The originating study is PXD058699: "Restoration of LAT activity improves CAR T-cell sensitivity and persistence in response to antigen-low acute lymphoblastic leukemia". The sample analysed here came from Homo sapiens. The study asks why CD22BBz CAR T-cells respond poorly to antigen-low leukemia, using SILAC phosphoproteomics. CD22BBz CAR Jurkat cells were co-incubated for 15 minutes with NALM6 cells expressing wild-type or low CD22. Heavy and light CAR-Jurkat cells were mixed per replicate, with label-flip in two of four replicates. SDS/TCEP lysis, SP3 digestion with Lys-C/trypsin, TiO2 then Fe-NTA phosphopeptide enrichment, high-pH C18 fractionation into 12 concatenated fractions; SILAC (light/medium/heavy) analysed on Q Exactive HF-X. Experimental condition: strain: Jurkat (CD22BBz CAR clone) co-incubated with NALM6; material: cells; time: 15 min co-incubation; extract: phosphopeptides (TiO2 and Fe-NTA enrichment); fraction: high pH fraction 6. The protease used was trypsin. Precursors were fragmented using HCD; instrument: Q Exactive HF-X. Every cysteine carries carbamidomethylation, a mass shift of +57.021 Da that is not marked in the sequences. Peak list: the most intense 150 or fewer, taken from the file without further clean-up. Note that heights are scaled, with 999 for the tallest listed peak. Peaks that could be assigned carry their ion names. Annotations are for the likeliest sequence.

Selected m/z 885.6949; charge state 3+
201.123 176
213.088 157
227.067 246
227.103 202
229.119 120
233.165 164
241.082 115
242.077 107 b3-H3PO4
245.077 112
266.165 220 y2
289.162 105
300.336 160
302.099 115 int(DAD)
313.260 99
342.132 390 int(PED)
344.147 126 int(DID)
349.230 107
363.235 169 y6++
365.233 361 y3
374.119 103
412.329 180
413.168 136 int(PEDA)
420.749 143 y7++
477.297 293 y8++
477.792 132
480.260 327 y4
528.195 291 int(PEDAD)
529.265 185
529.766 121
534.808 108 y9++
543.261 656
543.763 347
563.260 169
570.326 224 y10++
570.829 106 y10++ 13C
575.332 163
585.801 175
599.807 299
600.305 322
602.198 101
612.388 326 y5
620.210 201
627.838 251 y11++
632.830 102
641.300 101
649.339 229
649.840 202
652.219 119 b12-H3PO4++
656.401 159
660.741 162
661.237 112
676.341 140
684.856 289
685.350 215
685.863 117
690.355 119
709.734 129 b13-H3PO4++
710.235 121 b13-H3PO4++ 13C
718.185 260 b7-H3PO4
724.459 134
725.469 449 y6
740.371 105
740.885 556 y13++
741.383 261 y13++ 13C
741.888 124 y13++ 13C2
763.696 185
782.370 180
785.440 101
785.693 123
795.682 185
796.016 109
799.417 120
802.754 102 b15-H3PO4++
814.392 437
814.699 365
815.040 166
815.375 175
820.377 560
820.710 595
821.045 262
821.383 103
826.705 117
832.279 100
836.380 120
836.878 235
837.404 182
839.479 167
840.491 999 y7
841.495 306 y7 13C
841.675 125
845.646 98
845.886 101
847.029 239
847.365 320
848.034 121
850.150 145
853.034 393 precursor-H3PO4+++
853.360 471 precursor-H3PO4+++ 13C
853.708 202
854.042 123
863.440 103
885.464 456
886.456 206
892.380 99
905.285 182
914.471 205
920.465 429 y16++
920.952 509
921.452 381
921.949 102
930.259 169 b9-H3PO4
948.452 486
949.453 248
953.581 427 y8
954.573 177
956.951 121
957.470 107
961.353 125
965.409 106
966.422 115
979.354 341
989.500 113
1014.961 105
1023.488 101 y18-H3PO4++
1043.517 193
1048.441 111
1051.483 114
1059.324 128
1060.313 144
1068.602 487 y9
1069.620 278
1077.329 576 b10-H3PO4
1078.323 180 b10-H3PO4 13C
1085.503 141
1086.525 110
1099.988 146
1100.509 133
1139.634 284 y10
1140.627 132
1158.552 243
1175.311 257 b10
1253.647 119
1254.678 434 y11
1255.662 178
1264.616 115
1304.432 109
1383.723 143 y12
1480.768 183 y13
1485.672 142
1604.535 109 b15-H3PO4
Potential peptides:
#1 DGS[+79.9663]GDS[+79.9663]HPDFPEDADIDLK[+4.0251]DVDK[+4.0251] | 99%
Elemental formula: C104H149[2H]8N27O50P2
Species: Homo sapiens
Measured neutral mass: 2654.063 Da
Residues the ladder does not order: D1-H7, P8-F10, D22-K23